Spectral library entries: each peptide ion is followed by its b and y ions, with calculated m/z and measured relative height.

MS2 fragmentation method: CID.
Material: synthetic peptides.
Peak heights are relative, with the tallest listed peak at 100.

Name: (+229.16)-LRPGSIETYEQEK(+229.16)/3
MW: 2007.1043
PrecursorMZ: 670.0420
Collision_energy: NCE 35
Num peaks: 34
250.181 2 b2^2+
317.192 2 y3^2+
327.218 2 b4^2+
343.254 3 b1
370.734 7 b5^2+
376.276 68 y1
427.276 8 b6^2+
463.245 3 y5^2+
491.798 84 b7^2+
499.355 8 b2
505.318 73 y2
513.769 2 y6^2+
542.322 2 b8^2+
623.853 38 b9^2+
633.377 95 y3
634.832 24 y8^2+
653.430 4 b4
688.375 100 b10^2+
706.859 2 y10^2+
740.462 2 b5
752.404 43 b11^2+
755.385 5 y11^2+
762.419 60 y4
833.436 6 y12^2+
853.546 5 b6
982.588 16 b7
1026.531 25 y6
1083.636 16 b8
1155.573 3 y7
1246.699 7 b9
1268.657 2 y8
1375.742 7 b10
1509.763 1 y11
1632.843 1 b12

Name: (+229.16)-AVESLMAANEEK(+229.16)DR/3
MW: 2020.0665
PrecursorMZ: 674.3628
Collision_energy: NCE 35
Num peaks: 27
301.207 9 b1
324.206 11 y3^2+
388.727 15 y4^2+
400.276 9 b2
453.248 3 y5^2+
510.270 6 y6^2+
529.318 17 b3
545.788 8 y7^2+
581.307 5 y8^2+
616.350 14 b4
647.404 12 y3
703.369 6 y10^2+
729.434 30 b5
746.885 17 y11^2+
776.446 5 y4
811.406 20 y12^2+
860.475 29 b6
905.489 3 y5
923.985 100 b13^2+
1002.549 11 b8
1019.532 6 y6
1090.569 3 y7
1116.592 2 b9
1161.606 5 y8
1245.635 5 b10
1292.647 2 y9
1374.677 3 b11

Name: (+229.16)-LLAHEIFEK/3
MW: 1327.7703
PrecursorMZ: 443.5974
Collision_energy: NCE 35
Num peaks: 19
147.113 4 y1
276.155 3 y2
332.721 43 b4^2+
343.254 12 b1
397.242 89 b5^2+
401.708 28 y6^2+
423.224 24 y3
437.227 100 y7^2+
453.784 45 b6^2+
456.338 12 b2
493.769 2 y8^2+
527.375 92 b3
536.308 33 y4
591.840 51 b8^2+
664.434 6 b4
665.350 37 y5
793.477 5 b5
802.409 3 y6
906.561 5 b6

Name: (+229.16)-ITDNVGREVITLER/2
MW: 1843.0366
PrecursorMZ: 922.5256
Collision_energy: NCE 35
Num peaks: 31
343.254 10 b1
417.246 1 y3
444.302 4 b2
518.293 2 y4
559.329 51 b3
586.343 1 y10^2+
607.341 2 b9^2+
631.377 5 y5
643.365 100 y11^2+
663.883 4 b10^2+
673.372 9 b4
700.878 10 y12^2+
714.406 6 b11^2+
730.446 17 y6
751.402 6 y13^2+
770.948 15 b12^2+
772.440 5 b5
829.462 6 b6
835.470 46 b13^2+
859.488 10 y7
985.563 6 b7
1015.589 4 y8
1072.611 1 y9
1114.605 9 b8
1171.679 4 y10
1213.674 4 b9
1285.722 35 y11
1326.758 6 b10
1427.806 2 b11
1540.890 4 b12
1669.932 38 b13

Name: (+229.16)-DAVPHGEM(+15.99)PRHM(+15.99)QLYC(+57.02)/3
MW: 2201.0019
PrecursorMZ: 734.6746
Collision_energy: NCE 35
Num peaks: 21
342.112 15 y2
345.197 8 b1
416.234 8 b2
468.243 15 b7^2+
515.303 31 b3
541.761 31 b8^2+
583.254 100 y4
590.287 31 b9^2+
612.355 15 b4
634.273 8 y9^2+
668.337 15 b10^2+
698.794 31 y10^2+
749.414 15 b5
810.385 23 b12^2+
867.349 15 y6
874.414 23 b13^2+
929.413 8 y15^2+
930.956 23 b14^2+
935.478 15 b7
1012.488 38 b15^2+
1120.503 8 y8

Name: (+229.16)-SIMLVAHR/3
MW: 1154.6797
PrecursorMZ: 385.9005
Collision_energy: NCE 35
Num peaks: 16
156.593 6 y2^2+
175.119 42 y1
192.111 14 y3^2+
241.645 45 y4^2+
298.187 24 y5^2+
312.178 37 y2
363.708 4 y6^2+
383.215 2 y3
430.286 38 b2
482.283 92 y4
491.291 10 b7^2+
561.327 100 b3
595.367 22 y5
674.411 93 b4
773.479 8 b5
844.516 2 b6

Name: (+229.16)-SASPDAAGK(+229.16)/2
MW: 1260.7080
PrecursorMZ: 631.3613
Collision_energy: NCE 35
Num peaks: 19
317.202 10 b1
376.276 21 y1
388.239 27 b2
394.229 6 y6^2+
433.297 13 y2
437.745 10 y7^2+
473.264 21 y8^2+
475.271 39 b3
504.334 21 y3
572.324 9 b4
575.371 100 y4
687.351 79 b5
690.398 4 y5
758.388 15 b6
787.451 43 y6
829.425 7 b7
874.483 22 y7
886.447 3 b8
945.520 12 y8

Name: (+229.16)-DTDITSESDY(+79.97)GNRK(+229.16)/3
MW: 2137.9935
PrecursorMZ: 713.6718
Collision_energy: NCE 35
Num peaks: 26
345.197 8 b1
352.224 3 y4^2+
376.276 12 y1
446.245 5 b2
473.739 100 y5^2+
531.253 7 y6^2+
532.377 1 y2
561.272 50 b3
574.769 39 y7^2+
639.290 4 y8^2+
646.420 2 y3
674.356 25 b4
682.806 22 y9^2+
703.441 4 y4
733.330 10 y10^2+
775.404 11 b5
789.872 59 y11^2+
847.385 5 y12^2+
862.436 5 b6
882.370 9 b13^2+
897.909 9 y13^2+
946.471 7 y5
991.478 56 b7
1078.510 3 b8
1148.530 2 y7
1193.537 33 b9

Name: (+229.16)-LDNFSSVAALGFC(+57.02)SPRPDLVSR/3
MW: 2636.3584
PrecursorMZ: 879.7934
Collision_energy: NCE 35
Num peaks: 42
343.254 10 b1
361.219 2 y3
458.281 29 b2
470.272 5 y8^2+
474.303 55 y4
513.788 3 y9^2+
572.324 12 b3
589.330 2 y5
667.338 2 y11^2+
686.383 14 y6
695.848 7 y12^2+
719.393 11 b4
752.390 5 y13^2+
787.909 2 y14^2+
806.425 11 b5
823.428 8 y15^2+
842.484 4 y7
872.962 4 y16^2+
893.457 10 b6
916.478 9 y17^2+
939.537 4 y8
959.994 8 y18^2+
976.499 8 b16^2+
992.525 6 b7
1025.025 3 b17^2+
1026.569 4 y9
1033.528 19 y19^2+
1063.562 8 b8
1082.538 100 b18^2+
1090.549 33 y20^2+
1134.599 14 b9
1139.080 6 b19^2+
1148.063 20 y21^2+
1186.600 2 y10
1188.615 10 b20^2+
1232.131 21 b21^2+
1247.683 9 b10
1304.705 4 b11
1390.690 2 y12
1451.773 1 b12
1611.804 2 b13
1698.836 2 b14

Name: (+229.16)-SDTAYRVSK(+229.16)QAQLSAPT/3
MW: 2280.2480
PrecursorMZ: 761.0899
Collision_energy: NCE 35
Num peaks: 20
217.118 4 y2
317.202 2 b1
432.229 28 b2
462.243 4 b6^2+
533.277 2 b3
604.314 7 b4
679.896 76 y11^2+
733.922 4 b9^2+
767.377 4 b5
797.951 7 b10^2+
833.470 7 b11^2+
839.478 4 y13^2+
874.996 13 y14^2+
897.499 30 b12^2+
923.478 2 b6
925.520 30 y15^2+
954.041 50 b13^2+
983.034 15 y16^2+
997.557 39 b14^2+
1033.076 100 b15^2+

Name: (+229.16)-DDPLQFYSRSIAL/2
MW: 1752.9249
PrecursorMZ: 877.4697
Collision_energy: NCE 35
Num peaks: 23
345.197 22 b1
460.224 100 b2
542.793 3 y9^2+
557.277 3 b3
559.356 3 y5
599.335 14 y10^2+
646.388 4 y6
647.861 5 y11^2+
670.361 5 b4
676.346 7 b9^2+
705.375 5 y12^2+
719.862 12 b10^2+
776.404 39 b11^2+
798.419 18 b5
809.452 7 y7
811.922 28 b12^2+
945.488 9 b6
956.520 8 y8
1084.579 5 y9
1108.551 5 b7
1195.583 1 b8
1294.715 95 y11
1409.742 9 y12

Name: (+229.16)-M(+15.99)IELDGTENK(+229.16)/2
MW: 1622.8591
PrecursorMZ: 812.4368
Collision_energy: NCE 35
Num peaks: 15
376.276 6 y1
377.206 7 b1
490.290 20 b2
619.332 16 b3
624.338 1 y9^2+
720.409 3 y4
732.416 8 b4
777.430 100 y5
847.443 53 b5
892.457 14 y6
904.465 2 b6
1005.512 16 b7
1134.555 17 b8
1247.668 11 y9
1248.598 11 b9

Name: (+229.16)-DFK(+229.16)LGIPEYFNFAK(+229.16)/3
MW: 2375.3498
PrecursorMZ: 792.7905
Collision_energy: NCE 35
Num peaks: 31
345.197 6 b1
376.276 10 y1
425.265 5 b3^2+
447.313 15 y2
481.807 13 b4^2+
509.782 7 y6^2+
510.318 58 b5^2+
566.860 100 b6^2+
594.381 19 y3
615.387 2 b7^2+
622.829 15 y8^2+
679.908 35 b8^2+
708.424 30 y4
761.440 37 b9^2+
834.974 14 b10^2+
849.523 1 b3
855.493 22 y5
891.995 32 b11^2+
943.053 3 y12^2+
962.608 1 b4
965.529 18 b12^2+
1001.048 5 b13^2+
1016.587 14 y13^2+
1018.556 13 y6
1019.629 17 b5
1132.713 37 b6
1147.599 3 y7
1244.651 50 y8
1357.735 1 y9
1358.808 3 b8
1414.757 4 y10